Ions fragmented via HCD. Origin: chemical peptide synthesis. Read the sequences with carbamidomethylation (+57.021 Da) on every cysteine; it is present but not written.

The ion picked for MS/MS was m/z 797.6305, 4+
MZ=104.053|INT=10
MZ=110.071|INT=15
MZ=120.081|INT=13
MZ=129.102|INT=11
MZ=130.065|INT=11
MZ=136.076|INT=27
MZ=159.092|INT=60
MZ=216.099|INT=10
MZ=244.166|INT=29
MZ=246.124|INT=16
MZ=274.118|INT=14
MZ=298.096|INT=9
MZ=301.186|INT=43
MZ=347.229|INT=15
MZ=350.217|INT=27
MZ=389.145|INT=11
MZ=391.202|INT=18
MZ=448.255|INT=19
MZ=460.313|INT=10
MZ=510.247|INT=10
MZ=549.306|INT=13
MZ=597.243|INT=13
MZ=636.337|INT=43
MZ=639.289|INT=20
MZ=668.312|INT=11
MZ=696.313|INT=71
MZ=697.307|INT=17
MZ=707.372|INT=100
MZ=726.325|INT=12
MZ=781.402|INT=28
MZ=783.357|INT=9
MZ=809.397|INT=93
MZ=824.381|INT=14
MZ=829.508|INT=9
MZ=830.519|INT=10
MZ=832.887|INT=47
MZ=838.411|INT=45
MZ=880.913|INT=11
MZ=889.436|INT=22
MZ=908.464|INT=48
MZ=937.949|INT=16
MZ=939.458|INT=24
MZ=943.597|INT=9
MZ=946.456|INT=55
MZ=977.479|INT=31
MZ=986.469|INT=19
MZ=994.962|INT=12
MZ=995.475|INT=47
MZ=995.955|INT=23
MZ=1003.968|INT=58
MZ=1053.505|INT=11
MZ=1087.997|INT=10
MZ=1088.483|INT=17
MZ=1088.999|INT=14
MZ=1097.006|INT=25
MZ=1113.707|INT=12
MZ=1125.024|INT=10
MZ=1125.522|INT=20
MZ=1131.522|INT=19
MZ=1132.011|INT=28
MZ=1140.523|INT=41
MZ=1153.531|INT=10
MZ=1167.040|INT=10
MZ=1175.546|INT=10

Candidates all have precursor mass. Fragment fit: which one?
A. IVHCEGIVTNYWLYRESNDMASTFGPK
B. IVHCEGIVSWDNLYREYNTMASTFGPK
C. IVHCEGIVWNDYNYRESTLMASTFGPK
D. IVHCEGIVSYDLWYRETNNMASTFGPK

B

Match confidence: high
Peaks accounted for: 104.053 (Imm-M), 110.071 (Imm-H), 120.081 (Imm-F), 129.102 (y1-H2O), 136.076 (Imm-Y), 159.092 (Imm-W), 216.099 (int NT), 244.166 (y2), 246.124 (int SW-CO), 274.118 (int SW), 298.096 (int HC), 301.186 (y3), 350.217 (b3), 389.145 (int SWD), 448.255 (y4), 510.247 (b4), 549.306 (y5), 636.337 (y6), 639.289 (b5), 696.313 (b6), 697.307 (b12-NH3²⁺), 707.372 (y7), 781.402 (a7), 809.397 (b7), 824.381 (y14-NH3²⁺), 832.887 (y14²⁺), 838.411 (y8), 880.913 (y15-NH3²⁺), 889.436 (y15²⁺), 908.464 (b8), 937.949 (y16-NH3²⁺), 939.458 (y9), 946.456 (y16²⁺), 977.479 (b9-H2O), 986.469 (b16²⁺), 994.962 (y17-H2O²⁺), 1003.968 (y17²⁺), 1053.505 (y10), 1087.997 (y18-H2O²⁺), 1088.483 (y18-NH3²⁺), 1097.006 (y18²⁺), 1125.024 (b18²⁺), 1125.522 (b18²⁺ 13C), 1131.522 (y19-H2O²⁺), 1132.011 (y19-NH3²⁺), 1140.523 (y19²⁺), 1167.040 (b19-NH3²⁺), 1175.546 (b19²⁺)